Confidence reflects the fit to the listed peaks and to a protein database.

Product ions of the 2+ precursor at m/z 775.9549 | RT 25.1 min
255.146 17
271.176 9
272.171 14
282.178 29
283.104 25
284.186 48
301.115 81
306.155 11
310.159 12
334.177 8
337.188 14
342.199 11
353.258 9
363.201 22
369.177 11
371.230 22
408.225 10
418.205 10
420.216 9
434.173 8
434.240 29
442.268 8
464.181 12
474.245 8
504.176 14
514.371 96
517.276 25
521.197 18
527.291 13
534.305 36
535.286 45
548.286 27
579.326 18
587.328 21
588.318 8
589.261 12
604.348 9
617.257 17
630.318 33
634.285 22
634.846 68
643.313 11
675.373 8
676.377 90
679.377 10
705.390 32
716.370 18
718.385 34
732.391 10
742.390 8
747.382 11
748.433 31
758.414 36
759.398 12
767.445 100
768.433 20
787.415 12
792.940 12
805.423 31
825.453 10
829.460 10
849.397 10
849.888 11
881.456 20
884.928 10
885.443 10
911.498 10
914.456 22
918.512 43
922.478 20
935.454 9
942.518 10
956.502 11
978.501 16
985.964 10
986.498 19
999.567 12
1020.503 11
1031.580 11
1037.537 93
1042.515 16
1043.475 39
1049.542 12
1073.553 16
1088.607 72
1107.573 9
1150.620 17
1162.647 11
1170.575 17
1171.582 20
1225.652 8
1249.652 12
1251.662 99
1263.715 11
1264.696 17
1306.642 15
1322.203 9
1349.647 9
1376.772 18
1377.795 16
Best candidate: RLQELNAPDIIIR
Confidence: very high
Could also be: -
Modified residues: none
Formula: C68H119N21O20
Precursor mass error: +0.8 ppm
Matched intensity: 18%
Cleavages seen: 6 of 12
Source protein: DNA-directed RNA polymerase subunit beta' (rpoC, Q1D7U2)
Precursor neutral mass: 1549.895 Da
Residues the ladder does not order: R1-E4, L5-A7, P8-D9
Ions assigned:
y2-NH3 271.176
y4 514.371
b4 527.291
precursor-NH3++ 767.445
b7 825.453
b9-NH3 1020.503
b9 1037.537
b10 1150.620
b11 1263.715
y11-NH3 1264.696
b12 1376.772

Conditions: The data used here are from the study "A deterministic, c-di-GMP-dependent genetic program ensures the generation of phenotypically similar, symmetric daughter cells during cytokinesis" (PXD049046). The sample was taken from Myxococcus xanthus. The peptides come from proteins digested with trypsin. Instrument and fragmentation method: Orbitrap Exploris 480, HCD.